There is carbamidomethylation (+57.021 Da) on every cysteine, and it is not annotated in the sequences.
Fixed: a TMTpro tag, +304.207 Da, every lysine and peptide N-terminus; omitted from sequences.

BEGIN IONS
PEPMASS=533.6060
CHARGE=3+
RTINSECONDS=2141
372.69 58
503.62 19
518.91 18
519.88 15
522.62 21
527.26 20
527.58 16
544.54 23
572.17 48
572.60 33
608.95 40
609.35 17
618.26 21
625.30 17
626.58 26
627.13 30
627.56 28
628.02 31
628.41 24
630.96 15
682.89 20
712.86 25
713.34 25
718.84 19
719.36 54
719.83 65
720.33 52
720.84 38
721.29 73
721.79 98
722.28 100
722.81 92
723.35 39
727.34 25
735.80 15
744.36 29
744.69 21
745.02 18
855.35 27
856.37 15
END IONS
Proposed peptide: CCTESLVNRR
Probability correct: 60%
Lower-ranked matches: n/a
Ions assigned: y_6(2+) (372.69) | y_4 (544.54) | b_2 (625.30) | b_9(2+) (713.34) | y_6 (744.36) | b_4 (855.35) | b_4 iso1 (856.37)

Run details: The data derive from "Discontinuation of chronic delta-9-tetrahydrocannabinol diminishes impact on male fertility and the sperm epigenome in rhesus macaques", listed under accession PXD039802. Sample organism: Macaca mulatta. Seminal fluid proteins digested on S-Trap micro with trypsin, labelled with TMTpro 18-plex in two plexes with pooled references; 2D reversed-phase fractionation (20 fractions), 140-min LC, Orbitrap Fusion SPS-MS3. Sample details: run type: fraction series; material: seminal fluid; mixed conditions: pre-THC, moderate THC, heavy THC and post-discontinuation samples plus pooled reference. Enzymatic digestion was performed using trypsin. Instrument | Orbitrap Fusion. Fragments were measured at unit resolution, so match them within 0.5 m/z.